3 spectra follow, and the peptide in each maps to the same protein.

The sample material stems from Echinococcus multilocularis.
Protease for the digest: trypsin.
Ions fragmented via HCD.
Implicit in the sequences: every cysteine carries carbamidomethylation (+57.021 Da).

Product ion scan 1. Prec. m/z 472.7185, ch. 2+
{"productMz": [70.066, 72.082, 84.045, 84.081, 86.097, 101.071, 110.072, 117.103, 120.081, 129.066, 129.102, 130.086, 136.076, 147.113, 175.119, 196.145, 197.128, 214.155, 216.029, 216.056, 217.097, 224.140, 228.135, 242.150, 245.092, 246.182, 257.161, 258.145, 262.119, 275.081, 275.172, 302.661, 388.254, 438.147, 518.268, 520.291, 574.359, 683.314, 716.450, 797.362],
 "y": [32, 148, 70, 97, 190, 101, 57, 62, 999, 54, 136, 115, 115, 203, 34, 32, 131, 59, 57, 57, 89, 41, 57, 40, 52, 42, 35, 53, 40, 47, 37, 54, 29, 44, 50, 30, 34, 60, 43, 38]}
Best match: FNNCYVK
Confidence: 0.98
Peak labels: [(120.08, "F immonium"), (147.11, "y1"), (72.08, "V immonium"), (129.10, "y1-H2O"), (136.08, "Y immonium"), (130.09, "y1-NH3"), (84.08, "K-NH3 immonium"), (683.31, "y5"), (245.09, "b2-NH3"), (275.08, "int(NC)"), (438.15, "int(NCY)"), (246.18, "y2"), (262.12, "b2"), (797.36, "y6")]

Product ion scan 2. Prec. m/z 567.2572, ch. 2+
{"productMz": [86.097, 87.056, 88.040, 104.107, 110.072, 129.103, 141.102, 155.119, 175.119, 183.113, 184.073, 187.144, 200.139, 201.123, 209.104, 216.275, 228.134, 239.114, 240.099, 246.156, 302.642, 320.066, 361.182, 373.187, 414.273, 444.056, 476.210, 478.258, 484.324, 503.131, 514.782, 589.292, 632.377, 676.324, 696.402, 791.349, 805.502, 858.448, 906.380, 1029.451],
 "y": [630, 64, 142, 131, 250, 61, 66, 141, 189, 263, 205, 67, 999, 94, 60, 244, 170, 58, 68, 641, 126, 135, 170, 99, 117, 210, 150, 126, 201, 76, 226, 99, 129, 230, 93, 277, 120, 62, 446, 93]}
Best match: NLDDSIDDAR
Confidence: 0.99
Peak labels: [(200.14, "a2"), (246.16, "y2"), (86.10, "L/I immonium"), (906.38, "y8"), (791.35, "y7"), (183.11, "int(SI-H2O)"), (676.32, "y6"), (175.12, "y1"), (228.13, "b2"), (361.18, "y3"), (476.21, "y4"), (88.04, "D immonium"), (589.29, "y5"), (201.12, "int(SI)"), (87.06, "a1")]

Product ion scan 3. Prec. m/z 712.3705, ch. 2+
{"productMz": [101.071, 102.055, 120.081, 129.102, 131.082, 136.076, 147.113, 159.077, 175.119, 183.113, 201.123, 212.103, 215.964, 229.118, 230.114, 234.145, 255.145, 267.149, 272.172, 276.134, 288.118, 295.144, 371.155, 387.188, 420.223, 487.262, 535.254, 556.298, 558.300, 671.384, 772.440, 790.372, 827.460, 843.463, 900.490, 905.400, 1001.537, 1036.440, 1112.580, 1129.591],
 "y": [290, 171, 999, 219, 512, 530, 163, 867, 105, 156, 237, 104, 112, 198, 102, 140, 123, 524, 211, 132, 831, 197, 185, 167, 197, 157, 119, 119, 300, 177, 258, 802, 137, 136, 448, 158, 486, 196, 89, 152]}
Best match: FFQTGATLASQPR
Confidence: 0.99
Peak labels: [(120.08, "F immonium"), (267.15, "a2"), (1001.54, "y10"), (900.49, "y9"), (558.30, "y5"), (101.07, "Q immonium"), (272.17, "y2"), (295.14, "b2"), (671.38, "y6"), (487.26, "y4"), (1129.59, "y11"), (843.46, "y8"), (255.15, "y2-NH3"), (556.30, "y11-H2O++"), (175.12, "y1"), (212.10, "int(TGA-H2O)"), (230.11, "int(TGA)")]
Likely interfering peptide: SAEVMDPSADWSK, 2+, precursor 711.81. Ions: y1 147.11, b2 159.08, y2 234.15, b3 288.12, b4 387.19, y3 420.22, y4 535.25, y7 790.37, y8 905.40, y9 1036.44

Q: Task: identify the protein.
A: Polyadenylate-binding protein (EmuJ_000689000, A0A068YAR2).

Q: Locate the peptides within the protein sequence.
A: FNNCYVK (192-198), NLDDSIDDAR (303-312), FFQTGATLASQPR (419-431).

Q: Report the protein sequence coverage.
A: Coverage by residue: 30 of 791 (4%).